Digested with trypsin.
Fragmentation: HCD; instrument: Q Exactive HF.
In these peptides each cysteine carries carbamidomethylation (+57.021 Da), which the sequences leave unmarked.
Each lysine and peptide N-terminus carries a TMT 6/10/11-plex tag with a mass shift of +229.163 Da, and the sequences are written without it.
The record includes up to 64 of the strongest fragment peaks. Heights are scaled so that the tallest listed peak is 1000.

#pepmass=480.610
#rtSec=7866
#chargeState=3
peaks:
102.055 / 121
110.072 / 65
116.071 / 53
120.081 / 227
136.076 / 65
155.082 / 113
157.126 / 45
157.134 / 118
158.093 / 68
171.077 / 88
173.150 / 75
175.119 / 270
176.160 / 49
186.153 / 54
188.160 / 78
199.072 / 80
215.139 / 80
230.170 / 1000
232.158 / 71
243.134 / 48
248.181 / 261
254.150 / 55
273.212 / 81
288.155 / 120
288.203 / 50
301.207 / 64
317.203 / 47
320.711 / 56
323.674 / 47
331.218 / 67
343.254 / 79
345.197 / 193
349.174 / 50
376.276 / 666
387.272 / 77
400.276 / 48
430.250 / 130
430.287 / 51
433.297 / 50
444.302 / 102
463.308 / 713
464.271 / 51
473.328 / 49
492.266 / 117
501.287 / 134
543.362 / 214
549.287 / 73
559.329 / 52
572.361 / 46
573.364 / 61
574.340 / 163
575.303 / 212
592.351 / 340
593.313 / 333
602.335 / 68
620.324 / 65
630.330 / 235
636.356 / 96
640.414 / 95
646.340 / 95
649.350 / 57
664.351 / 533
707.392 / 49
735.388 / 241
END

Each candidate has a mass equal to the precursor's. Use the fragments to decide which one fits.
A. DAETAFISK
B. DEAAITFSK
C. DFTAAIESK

Answer: C

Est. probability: 0.99
Explained peaks: 102.06 imm(E), 120.08 imm(F), 215.14 IE-CO internal, 230.17 cleaved tag, 232.16 y2++, 243.13 IE internal, 317.20 a1+, 345.20 b1+, 376.28 y1+, 463.31 y2+, 464.27 a2+, 492.27 b2+, 574.34 y3-H2O+, 575.30 b3-H2O+, 592.35 y3+, 593.31 b3+, 636.36 a4+, 646.34 b4-H2O+, 664.35 b4+, 707.39 a5+, 735.39 b5+